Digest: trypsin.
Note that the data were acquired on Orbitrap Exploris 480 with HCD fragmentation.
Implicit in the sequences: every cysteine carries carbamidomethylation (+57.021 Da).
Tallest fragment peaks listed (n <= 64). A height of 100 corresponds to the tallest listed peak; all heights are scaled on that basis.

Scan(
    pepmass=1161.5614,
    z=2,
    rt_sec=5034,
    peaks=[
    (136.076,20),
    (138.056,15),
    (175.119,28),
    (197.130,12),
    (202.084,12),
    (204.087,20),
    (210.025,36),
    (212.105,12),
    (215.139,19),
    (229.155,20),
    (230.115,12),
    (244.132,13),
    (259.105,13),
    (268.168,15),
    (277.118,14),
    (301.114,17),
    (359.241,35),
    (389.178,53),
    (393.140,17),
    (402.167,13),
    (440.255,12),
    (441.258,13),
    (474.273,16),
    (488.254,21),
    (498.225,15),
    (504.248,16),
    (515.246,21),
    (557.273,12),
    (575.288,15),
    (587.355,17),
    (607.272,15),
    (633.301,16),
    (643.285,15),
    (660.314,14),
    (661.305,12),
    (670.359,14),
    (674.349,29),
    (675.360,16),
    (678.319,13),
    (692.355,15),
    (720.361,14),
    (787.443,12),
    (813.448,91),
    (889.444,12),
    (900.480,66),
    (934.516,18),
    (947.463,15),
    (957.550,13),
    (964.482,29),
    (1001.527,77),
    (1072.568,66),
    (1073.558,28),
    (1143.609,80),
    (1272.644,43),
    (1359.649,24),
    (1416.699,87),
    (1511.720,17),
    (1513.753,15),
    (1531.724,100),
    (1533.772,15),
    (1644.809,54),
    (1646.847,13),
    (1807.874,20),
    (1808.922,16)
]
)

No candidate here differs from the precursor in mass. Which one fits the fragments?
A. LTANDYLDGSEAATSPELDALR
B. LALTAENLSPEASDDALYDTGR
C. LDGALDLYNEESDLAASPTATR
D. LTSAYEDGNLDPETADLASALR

Choice A, LTANDYLDGSEAATSPELDALR.

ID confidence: 99%
Matched peaks: y1 175.119, y3 359.241, y4 474.273, y5 587.355, y7 813.448, y8 900.480, y9 1001.527, y10 1072.568, y11 1143.609, y12 1272.644, y14 1416.699, y15 1531.724, y16 1644.809, y17 1807.874, b2 215.139, b5 515.246, b2-H2O 197.130, b3-H2O 268.168, b5-NH3 498.225, AND internal 301.114, NDY internal 393.140, imm. Y 136.076